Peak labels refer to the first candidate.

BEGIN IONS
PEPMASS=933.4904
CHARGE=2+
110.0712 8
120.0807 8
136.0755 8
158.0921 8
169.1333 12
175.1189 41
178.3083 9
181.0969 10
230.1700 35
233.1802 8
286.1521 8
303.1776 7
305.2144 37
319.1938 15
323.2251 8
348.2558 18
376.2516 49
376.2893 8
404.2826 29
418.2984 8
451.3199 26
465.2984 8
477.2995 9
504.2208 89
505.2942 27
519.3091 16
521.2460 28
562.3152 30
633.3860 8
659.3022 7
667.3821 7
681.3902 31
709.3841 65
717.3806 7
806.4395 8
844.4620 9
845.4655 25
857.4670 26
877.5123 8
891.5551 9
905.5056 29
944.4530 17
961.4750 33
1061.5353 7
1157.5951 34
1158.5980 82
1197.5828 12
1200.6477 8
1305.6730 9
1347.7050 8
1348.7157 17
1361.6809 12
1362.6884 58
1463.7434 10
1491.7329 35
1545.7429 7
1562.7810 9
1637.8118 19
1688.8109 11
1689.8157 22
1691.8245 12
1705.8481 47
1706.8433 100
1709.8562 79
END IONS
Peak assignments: [(120.08, "immonium F"), (158.09, "y1-NH3"), (175.12, "y1"), (286.15, "y2-NH3"), (303.18, "y2"), (305.21, "cleaved tag"), (348.26, "a1"), (376.25, "b1"), (477.30, "a2"), (504.22, "y3-NH3"), (505.29, "b2"), (521.25, "y3"), (562.32, "b3"), (659.30, "int. PTIEW[Dioxidation]"), (681.39, "a4"), (709.38, "b4"), (806.44, "b5"), (877.51, "a6"), (905.51, "b6"), (944.45, "y7-NH3"), (961.48, "y7"), (1157.60, "y9"), (1361.68, "y11")]
Potential peptides:
1. [TMTpro]-AEGFPVPTIEW[Dioxidation]QR	highly likely
Elemental formula: C79[13C]7H129N19[15N]2O25
Precursor error: +1.0 ppm
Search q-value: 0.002
Protein: Papilin (Papln, Q9EPX2)
Position in protein: 1067-1079
Protein's organism: Mus musculus
Order taken from the database: P7-E10

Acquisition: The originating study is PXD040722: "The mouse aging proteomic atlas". Taxonomy: Mus musculus. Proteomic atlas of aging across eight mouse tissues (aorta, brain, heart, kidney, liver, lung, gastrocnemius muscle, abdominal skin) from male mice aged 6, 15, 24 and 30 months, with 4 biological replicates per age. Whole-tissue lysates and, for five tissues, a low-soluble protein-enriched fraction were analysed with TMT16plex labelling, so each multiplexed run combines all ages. Recorded for this sample: strain: C57BL/6J; genotype: wild type; mixed in run: ages 6, 15, 24 and 30 months. enzyme=trypsin. Instrument for these spectra: Orbitrap Fusion Lumos.